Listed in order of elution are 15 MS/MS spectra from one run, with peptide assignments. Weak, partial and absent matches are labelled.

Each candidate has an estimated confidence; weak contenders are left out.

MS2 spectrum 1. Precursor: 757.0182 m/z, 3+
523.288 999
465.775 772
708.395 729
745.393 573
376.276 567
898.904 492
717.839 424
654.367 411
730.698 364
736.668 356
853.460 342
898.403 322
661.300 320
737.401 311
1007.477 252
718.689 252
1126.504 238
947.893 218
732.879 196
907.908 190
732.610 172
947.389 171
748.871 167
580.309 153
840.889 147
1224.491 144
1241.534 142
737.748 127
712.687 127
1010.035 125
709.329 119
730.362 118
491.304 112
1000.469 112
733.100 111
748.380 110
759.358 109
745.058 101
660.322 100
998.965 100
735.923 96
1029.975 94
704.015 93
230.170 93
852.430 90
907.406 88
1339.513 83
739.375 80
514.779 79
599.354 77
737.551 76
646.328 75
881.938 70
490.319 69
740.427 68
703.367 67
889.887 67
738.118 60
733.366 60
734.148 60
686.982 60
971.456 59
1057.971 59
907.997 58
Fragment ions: 376.276 [y(1)], 491.304 [y(2)], 654.367 [y(3)], 1224.491 [y(7)], 1339.513 [y(8)], 465.775 [b(4)²⁺], 523.288 [b(5)²⁺], 580.309 [b(6)²⁺], 660.322 [b(7)²⁺], 717.839 [b(8)²⁺], 947.389 [b(11)²⁺], 737.401 [y(4)-H3PO4], 852.430 [y(5)-H3PO4], 1126.504 [y(7)-H3PO4], 1241.534 [y(8)-H3PO4], 514.779 [b(5)-NH3²⁺], 709.329 [b(8)-NH3²⁺], 759.358 [b(9)-H3PO4²⁺], 840.889 [b(10)-H3PO4²⁺], 898.403 [b(11)-H3PO4²⁺], 230.170 [tag ion], 898.904 [b(11)-H3PO4²⁺+i], 947.893 [b(11)²⁺+i]
Proposed peptide: (+229.16)-NK(+229.16)NDDNC(+57.02)DT(+79.97)YDK(+229.16)
ID confidence: confident
Next best: none close

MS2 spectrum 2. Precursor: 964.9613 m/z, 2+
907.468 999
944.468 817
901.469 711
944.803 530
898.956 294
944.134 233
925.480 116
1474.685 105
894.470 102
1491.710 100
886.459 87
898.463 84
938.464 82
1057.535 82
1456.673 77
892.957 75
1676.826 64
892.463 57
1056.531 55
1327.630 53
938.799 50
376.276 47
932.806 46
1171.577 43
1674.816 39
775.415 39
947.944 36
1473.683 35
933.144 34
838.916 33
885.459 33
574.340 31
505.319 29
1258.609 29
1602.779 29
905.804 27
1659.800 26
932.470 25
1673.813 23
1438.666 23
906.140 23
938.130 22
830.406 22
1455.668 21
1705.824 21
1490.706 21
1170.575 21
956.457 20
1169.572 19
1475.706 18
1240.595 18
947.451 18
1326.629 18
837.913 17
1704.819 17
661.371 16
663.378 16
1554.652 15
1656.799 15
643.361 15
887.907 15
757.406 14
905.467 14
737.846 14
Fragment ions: 376.276 [y(1)], 505.319 [y(2)], 663.378 [b(3)], 1056.531 [b(6)], 1170.575 [b(7)], 574.340 [y(3)-H3PO4], 661.371 [y(4)-H3PO4], 775.415 [y(5)-H3PO4], 1326.629 [b(9)-H3PO4], 1455.668 [b(10)-H3PO4], 956.457 [precursor-NH3²⁺]
Proposed peptide: (+229.16)-YNRYTENSS(+79.97)EK(+229.16)
ID confidence: leaning
Next best: (+229.16)-YNRYTENS(+79.97)SEK(+229.16) (doubtful)

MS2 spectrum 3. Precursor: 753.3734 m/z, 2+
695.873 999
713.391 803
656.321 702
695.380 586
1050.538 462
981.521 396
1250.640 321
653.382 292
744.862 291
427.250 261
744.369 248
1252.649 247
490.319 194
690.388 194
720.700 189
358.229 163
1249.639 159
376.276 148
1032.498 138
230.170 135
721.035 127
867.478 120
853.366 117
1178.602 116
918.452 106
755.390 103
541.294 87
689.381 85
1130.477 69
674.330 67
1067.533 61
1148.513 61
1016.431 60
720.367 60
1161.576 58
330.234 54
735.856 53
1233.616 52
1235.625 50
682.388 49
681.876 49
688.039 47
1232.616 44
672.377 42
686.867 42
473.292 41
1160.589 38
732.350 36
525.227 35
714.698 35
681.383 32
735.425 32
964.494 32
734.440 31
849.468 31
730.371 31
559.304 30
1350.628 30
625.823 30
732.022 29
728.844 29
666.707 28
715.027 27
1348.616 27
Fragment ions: 376.276 [y(1)], 490.319 [y(2)], 653.382 [y(3)], 867.478 [y(5)], 981.521 [y(6)], 1148.513 [y(7)], 358.229 [b(1)], 525.227 [b(2)], 853.366 [b(5)], 1016.431 [b(6)], 1130.477 [b(7)], 473.292 [y(2)-NH3], 734.440 [y(4)-H2O], 735.425 [y(4)-NH3], 849.468 [y(5)-H2O], 964.494 [y(6)-NH3], 1050.538 [y(7)-H3PO4], 427.250 [b(2)-H3PO4], 541.294 [b(3)-H3PO4], 656.321 [b(4)-H3PO4], 755.390 [b(5)-H3PO4], 918.452 [b(6)-H3PO4], 1032.498 [b(7)-H3PO4], 330.234 [a(1)], 744.369 [precursor-H2O²⁺], 744.862 [precursor-NH3²⁺], 230.170 [tag ion]
Proposed peptide: (+229.16)-QS(+79.97)NDVYNK(+229.16)
ID confidence: confident
Next best: none close

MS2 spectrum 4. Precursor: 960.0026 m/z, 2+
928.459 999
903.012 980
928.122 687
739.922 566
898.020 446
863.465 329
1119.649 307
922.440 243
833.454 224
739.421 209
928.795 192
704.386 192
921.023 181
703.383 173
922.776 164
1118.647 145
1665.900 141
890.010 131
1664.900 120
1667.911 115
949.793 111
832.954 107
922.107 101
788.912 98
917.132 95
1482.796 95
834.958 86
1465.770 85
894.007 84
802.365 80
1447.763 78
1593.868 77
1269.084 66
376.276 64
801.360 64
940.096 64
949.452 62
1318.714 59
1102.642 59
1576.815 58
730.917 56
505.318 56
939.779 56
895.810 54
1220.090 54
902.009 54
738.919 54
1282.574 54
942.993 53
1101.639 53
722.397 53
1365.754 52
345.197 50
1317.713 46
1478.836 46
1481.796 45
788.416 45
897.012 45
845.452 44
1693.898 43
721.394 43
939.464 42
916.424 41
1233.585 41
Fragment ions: 376.276 [y(1)], 505.318 [y(2)], 801.360 [y(4)], 345.197 [b(1)], 1118.647 [b(6)], 703.383 [y(4)-H3PO4], 738.919 [y(9)-H3PO4²⁺]
Proposed peptide: (+229.16)-DISK(+229.16)TDS(+79.97)EEK(+229.16)
ID confidence: fairly confident
Next best: none close

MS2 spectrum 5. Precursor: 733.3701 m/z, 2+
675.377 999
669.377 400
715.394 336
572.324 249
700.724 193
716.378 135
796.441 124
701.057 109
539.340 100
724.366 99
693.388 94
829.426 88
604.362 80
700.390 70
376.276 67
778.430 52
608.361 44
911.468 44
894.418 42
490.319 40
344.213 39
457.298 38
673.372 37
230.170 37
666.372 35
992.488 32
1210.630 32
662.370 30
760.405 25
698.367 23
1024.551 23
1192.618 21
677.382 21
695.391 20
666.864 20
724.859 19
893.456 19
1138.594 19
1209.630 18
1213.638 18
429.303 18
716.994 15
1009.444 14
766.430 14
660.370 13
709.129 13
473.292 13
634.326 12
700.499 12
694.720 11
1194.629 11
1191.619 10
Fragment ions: 376.276 [y(1)], 539.340 [y(2)], 894.418 [y(5)], 1009.444 [y(6)], 344.213 [b(1)], 457.298 [b(2)], 572.324 [b(3)], 673.372 [b(4)], 760.405 [b(5)], 608.361 [y(3)-H3PO4], 695.391 [y(4)-H3PO4], 796.441 [y(5)-H3PO4], 911.468 [y(6)-H3PO4], 1024.551 [y(7)-H3PO4], 829.426 [b(6)-H3PO4], 992.488 [b(7)-H3PO4], 429.303 [a(2)], 724.366 [precursor-H2O²⁺], 724.859 [precursor-NH3²⁺], 230.170 [tag ion]
Proposed peptide: (+229.16)-NIDTSS(+79.97)YK(+229.16)
ID confidence: confident
Next best: none close

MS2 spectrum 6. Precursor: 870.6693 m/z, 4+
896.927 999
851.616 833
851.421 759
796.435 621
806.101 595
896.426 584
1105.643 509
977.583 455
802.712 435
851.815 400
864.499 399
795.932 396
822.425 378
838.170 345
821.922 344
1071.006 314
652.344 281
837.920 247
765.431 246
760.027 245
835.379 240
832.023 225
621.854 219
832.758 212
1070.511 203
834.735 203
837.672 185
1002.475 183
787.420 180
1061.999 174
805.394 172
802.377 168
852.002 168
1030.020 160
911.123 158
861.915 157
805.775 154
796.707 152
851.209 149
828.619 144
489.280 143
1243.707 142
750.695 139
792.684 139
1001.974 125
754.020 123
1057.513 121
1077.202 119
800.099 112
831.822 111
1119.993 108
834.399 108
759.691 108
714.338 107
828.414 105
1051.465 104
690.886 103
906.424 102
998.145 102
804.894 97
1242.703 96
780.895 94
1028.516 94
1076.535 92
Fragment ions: 489.280 [y(5)], 652.344 [y(6)], 765.431 [y(7)], 864.499 [y(8)], 977.583 [y(9)], 1105.643 [y(10)], 1242.703 [y(11)], 621.854 [y(11)²⁺], 795.932 [y(14)²⁺], 804.894 [b(11)²⁺], 861.915 [b(12)²⁺], 787.420 [y(14)-NH3²⁺], 896.426 [b(13)-H3PO4²⁺], 1001.974 [b(15)-H3PO4²⁺], 1070.511 [b(16)-H3PO4²⁺], 796.435 [y(14)²⁺+i], 805.394 [b(11)²⁺+i], 896.927 [b(13)-H3PO4²⁺+i], 1002.475 [b(15)-H3PO4²⁺+i], 1071.006 [b(16)-H3PO4²⁺+i], 1243.707 [y(11)+i]
Proposed peptide: (+229.16)-SIYEREETNQENS(+79.97)PNHHQIVLYGGSIR
ID confidence: leaning
Next best: (+229.16)-S(+79.97)IYEREETNQENSPNHHQIVLYGGSIR (doubtful)

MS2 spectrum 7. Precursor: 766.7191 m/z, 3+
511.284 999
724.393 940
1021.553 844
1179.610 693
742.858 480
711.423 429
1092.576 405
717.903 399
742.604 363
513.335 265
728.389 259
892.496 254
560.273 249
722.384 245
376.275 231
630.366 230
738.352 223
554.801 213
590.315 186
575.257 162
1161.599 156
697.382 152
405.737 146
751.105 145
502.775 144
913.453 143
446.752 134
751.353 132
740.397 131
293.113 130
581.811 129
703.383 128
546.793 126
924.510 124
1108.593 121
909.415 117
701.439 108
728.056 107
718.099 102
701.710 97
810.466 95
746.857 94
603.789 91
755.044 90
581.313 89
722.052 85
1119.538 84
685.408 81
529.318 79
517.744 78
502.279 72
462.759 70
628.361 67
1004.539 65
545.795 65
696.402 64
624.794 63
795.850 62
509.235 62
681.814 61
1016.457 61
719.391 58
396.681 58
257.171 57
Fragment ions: 376.275 [y(1)], 513.335 [y(2)], 257.171 [y(2)²⁺], 628.361 [y(3)], 1119.538 [y(7)], 560.273 [y(7)²⁺], 603.789 [y(8)²⁺], 529.318 [b(3)], 630.366 [b(4)], 892.496 [b(6)], 1092.576 [b(8)], 1179.610 [b(9)], 697.382 [y(4)-H3PO4], 810.466 [y(5)-H3PO4], 405.737 [y(5)-H3PO4²⁺], 924.510 [y(6)-H3PO4], 462.759 [y(6)-H3PO4²⁺], 511.284 [y(7)-H3PO4²⁺], 1108.593 [y(8)-H3PO4], 554.801 [y(8)-H3PO4²⁺], 590.315 [y(9)-H3PO4²⁺], 711.423 [b(5)-H2O], 1161.599 [b(9)-H2O], 293.113 [YE internal]
Proposed peptide: (+229.16)-AVETVYEASPNLS(+79.97)DHK(+229.16)
ID confidence: confident
Next best: none close

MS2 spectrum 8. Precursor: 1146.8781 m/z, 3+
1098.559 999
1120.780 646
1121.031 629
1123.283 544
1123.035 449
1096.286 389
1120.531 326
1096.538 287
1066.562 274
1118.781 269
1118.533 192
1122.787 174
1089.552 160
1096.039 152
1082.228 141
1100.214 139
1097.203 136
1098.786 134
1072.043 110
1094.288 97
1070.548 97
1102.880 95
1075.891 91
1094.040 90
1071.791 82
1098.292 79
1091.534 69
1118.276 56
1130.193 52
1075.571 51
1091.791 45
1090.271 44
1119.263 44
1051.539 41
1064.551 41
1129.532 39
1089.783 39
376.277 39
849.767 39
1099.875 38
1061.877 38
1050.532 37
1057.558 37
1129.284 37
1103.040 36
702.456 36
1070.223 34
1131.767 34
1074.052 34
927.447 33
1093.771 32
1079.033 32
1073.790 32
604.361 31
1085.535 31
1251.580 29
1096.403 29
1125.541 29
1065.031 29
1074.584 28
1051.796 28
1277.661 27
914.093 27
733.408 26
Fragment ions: 376.277 [y(1)], 604.361 [y(3)], 733.408 [y(4)], 1074.584 [y(7)], 702.456 [b(2)], 1057.558 [y(7)-NH3], 1125.541 [y(17)-H3PO4²⁺]
Proposed peptide: (+229.16)-K(+229.16)DSNTSEQLNNS(+79.97)NNS(+79.97)LNNLENNK(+229.16)
ID confidence: doubtful
Next best: (+229.16)-K(+229.16)DSNTS(+79.97)EQLNNSNNS(+79.97)LNNLENNK(+229.16) (doubtful); (+229.16)-K(+229.16)DS(+79.97)NTSEQLNNSNNS(+79.97)LNNLENNK(+229.16) (doubtful); (+229.16)-K(+229.16)DSNTS(+79.97)EQLNNS(+79.97)NNSLNNLENNK(+229.16) (doubtful)

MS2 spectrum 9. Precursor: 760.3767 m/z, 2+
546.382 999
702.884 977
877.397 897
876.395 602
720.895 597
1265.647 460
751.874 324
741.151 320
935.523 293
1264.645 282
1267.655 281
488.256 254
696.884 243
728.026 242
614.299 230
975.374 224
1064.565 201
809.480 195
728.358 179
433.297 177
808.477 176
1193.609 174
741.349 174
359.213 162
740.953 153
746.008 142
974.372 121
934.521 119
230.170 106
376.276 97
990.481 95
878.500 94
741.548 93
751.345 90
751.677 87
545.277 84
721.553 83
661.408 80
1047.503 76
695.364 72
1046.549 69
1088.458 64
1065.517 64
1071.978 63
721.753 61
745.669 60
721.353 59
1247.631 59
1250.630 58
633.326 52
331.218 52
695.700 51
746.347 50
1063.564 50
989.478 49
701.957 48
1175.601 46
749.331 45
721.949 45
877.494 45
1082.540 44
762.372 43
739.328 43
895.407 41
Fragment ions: 376.276 [y(1)], 433.297 [y(2)], 546.382 [y(3)], 661.408 [y(4)], 808.477 [y(5)], 359.213 [b(1)], 488.256 [b(2)], 545.277 [b(3)], 974.372 [b(6)], 877.494 [y(6)-H3PO4], 934.521 [y(7)-H3PO4], 1063.564 [y(8)-H3PO4], 614.299 [b(4)-H3PO4], 876.395 [b(6)-H3PO4], 989.478 [b(7)-H3PO4], 331.218 [a(1)], 230.170 [tag ion]
Proposed peptide: (+229.16)-EEGS(+79.97)FDLGK(+229.16)
ID confidence: confident
Next best: none close

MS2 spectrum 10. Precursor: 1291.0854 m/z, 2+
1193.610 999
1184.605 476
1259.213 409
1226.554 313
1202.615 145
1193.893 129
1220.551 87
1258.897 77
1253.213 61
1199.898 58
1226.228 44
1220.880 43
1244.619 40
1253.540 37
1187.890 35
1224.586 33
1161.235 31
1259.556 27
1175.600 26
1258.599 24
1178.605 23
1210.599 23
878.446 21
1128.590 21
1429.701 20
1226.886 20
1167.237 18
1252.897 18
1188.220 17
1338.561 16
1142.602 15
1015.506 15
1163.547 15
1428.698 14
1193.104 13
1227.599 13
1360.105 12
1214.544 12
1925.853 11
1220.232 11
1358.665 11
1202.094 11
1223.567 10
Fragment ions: 1338.561 [y(9)], 878.446 [b(5)], 1015.506 [b(6)], 1128.590 [b(7)], 1428.698 [b(10)], 1429.701 [b(10)+i]
Proposed peptide: (+229.16)-IENYEHIDNAS(+79.97)SEIS(+79.97)NK(+229.16)
ID confidence: doubtful
Next best: (+229.16)-IENYEHIDNASS(+79.97)EIS(+79.97)NK(+229.16) (doubtful); (+229.16)-IENYEHIDNAS(+79.97)S(+79.97)EISNK(+229.16) (doubtful)

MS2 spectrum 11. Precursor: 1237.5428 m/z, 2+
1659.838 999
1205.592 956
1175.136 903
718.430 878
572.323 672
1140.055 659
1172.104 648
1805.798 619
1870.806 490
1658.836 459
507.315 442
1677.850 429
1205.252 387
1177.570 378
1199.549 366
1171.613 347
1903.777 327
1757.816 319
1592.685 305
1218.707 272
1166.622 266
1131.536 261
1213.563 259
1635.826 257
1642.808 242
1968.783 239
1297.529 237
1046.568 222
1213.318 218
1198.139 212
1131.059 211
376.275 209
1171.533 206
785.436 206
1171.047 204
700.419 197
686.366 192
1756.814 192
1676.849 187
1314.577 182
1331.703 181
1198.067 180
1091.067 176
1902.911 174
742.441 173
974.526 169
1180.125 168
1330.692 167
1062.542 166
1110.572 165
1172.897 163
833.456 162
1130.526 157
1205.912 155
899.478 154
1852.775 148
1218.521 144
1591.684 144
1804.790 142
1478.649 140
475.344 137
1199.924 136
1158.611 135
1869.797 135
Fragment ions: 376.275 [y(1)], 507.315 [y(2)], 1130.526 [y(7)], 1297.529 [y(8)], 572.323 [b(3)], 686.366 [b(4)], 785.436 [b(5)], 899.478 [b(6)], 1062.542 [b(7)], 1177.570 [b(8)], 1199.549 [y(8)-H3PO4], 1314.577 [y(9)-H3PO4], 1591.684 [y(11)-H3PO4], 1804.790 [y(13)-H3PO4], 1869.797 [b(14)-H3PO4]
Proposed peptide: (+229.16)-NIDNVNYDS(+79.97)SYEEDMK(+229.16)
ID confidence: fairly confident
Next best: (+229.16)-NIDNVNYDSS(+79.97)YEEDMK(+229.16) (doubtful)

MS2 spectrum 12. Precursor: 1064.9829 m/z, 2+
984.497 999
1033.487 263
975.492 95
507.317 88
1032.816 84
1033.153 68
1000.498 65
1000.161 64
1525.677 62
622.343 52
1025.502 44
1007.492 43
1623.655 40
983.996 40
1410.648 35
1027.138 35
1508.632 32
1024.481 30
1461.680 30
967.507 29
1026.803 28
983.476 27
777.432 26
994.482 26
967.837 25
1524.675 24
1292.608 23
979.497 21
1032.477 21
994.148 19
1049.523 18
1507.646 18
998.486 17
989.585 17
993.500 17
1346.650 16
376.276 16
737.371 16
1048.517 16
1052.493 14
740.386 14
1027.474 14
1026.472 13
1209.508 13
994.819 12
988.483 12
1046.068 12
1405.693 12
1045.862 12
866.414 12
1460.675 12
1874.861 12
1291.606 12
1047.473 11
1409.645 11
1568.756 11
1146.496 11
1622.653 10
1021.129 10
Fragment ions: 376.276 [y(1)], 507.317 [y(2)], 622.343 [y(3)], 737.371 [y(4)], 866.414 [y(5)], 979.497 [y(6)], 1146.496 [y(7)], 740.386 [b(4)], 983.476 [b(6)], 1622.653 [b(11)], 1048.517 [y(7)-H3PO4], 1291.606 [y(9)-H3PO4], 1052.493 [b(7)-H3PO4], 1409.645 [b(10)-H3PO4], 1524.675 [b(11)-H3PO4], 1049.523 [y(7)-H3PO4+i]
Proposed peptide: (+229.16)-SM(+15.99)YLNES(+79.97)LEDDMK(+229.16)
ID confidence: fairly confident
Next best: none close

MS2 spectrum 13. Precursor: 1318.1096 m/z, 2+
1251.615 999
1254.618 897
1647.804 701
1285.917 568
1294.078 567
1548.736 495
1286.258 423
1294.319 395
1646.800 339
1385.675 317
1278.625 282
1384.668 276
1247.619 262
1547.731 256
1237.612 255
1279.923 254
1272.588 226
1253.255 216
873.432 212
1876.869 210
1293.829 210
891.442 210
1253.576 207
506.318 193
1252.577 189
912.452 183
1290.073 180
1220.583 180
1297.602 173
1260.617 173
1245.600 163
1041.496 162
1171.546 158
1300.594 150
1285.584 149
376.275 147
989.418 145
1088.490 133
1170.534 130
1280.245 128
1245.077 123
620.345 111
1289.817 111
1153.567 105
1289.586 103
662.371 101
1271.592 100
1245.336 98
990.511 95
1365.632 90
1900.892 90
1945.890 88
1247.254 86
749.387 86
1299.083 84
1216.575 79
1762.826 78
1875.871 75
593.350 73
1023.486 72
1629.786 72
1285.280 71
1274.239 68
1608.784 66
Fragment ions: 376.275 [y(1)], 620.345 [y(3)], 749.387 [y(4)], 912.452 [y(5)], 1041.496 [y(6)], 1170.534 [y(7)], 1271.592 [y(8)], 1384.668 [y(9)], 1547.731 [y(10)], 1646.800 [y(11)], 1875.871 [y(13)], 506.318 [b(2)], 593.350 [b(3)], 989.418 [b(6)], 1088.490 [b(7)], 1023.486 [y(6)-H2O], 1253.576 [y(8)-H2O], 1629.786 [y(11)-NH3], 662.371 [b(4)-H3PO4], 891.442 [b(6)-H3PO4], 990.511 [b(7)-H3PO4], 1153.567 [b(8)-H3PO4], 1171.546 [y(7)+i], 1385.675 [y(9)+i]
Proposed peptide: (+229.16)-IYSS(+79.97)NDVYLTEEYEEDK(+229.16)
ID confidence: confident
Next best: none close

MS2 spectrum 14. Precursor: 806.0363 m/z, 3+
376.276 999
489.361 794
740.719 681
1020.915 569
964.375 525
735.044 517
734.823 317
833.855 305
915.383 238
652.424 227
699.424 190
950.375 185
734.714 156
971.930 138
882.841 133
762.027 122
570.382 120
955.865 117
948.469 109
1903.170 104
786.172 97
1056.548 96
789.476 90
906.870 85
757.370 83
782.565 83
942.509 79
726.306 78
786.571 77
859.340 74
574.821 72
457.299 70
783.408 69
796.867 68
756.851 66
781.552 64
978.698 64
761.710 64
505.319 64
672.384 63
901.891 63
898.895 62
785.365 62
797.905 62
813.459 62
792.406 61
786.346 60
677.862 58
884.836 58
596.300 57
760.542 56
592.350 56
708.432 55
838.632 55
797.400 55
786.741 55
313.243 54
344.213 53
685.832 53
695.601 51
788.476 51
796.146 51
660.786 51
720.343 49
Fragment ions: 376.276 [y(1)], 489.361 [y(2)], 652.424 [y(3)], 948.469 [y(5)], 859.340 [y(11)²⁺], 344.213 [b(1)], 457.299 [b(2)], 570.382 [b(3)], 699.424 [b(4)], 813.459 [b(5)], 942.509 [b(6)], 1056.548 [b(7)]
Proposed peptide: (+229.16)-NILENENS(+79.97)NMS(+79.97)EYIK(+229.16)
ID confidence: confident
Next best: none close

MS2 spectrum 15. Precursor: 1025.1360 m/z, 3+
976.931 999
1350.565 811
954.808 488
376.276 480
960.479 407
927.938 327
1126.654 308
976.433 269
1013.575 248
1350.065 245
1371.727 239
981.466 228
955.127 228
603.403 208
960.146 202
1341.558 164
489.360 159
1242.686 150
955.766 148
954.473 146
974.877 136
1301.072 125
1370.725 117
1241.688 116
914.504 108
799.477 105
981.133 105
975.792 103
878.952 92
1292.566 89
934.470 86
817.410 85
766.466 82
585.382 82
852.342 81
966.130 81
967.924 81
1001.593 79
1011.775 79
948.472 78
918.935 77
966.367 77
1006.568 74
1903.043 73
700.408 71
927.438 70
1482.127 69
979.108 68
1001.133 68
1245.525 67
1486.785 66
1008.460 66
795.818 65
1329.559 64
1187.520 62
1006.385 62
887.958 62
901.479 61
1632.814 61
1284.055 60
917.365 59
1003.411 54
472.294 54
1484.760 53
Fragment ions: 376.276 [y(1)], 489.360 [y(2)], 603.403 [y(3)], 766.466 [y(4)], 852.342 [y(11)²⁺], 472.294 [b(2)], 585.382 [b(3)], 700.408 [b(4)], 799.477 [b(5)], 914.504 [b(6)], 1013.575 [b(7)], 1126.654 [b(8)], 1241.688 [b(9)], 1370.725 [b(10)], 1484.760 [b(11)], 1242.686 [b(9)+i]
Proposed peptide: (+229.16)-EIIDVDVLDENM(+15.99)NS(+79.97)NNS(+79.97)YNIK(+229.16)
ID confidence: confident
Next best: none close

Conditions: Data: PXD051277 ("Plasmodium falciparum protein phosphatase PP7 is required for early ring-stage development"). Organism: Plasmodium falciparum 3D7. Experimental condition: strain: 3D7 DiCre PP7-HA:loxP; material: schizonts (saponin-lysed parasite pellet); medium: RPMI 1640 with Albumax II in human erythrocytes; extract: SMOAC phosphopeptide enrichment, basic reversed-phase fractionation; tmt channels: vehicle (DMSO) vs rapamycin-induced PP7 disruption, 5 each; fraction: fraction 4. The peptides come from proteins digested with trypsin. Acquisition details: instrument Orbitrap Eclipse, fragmentation CID.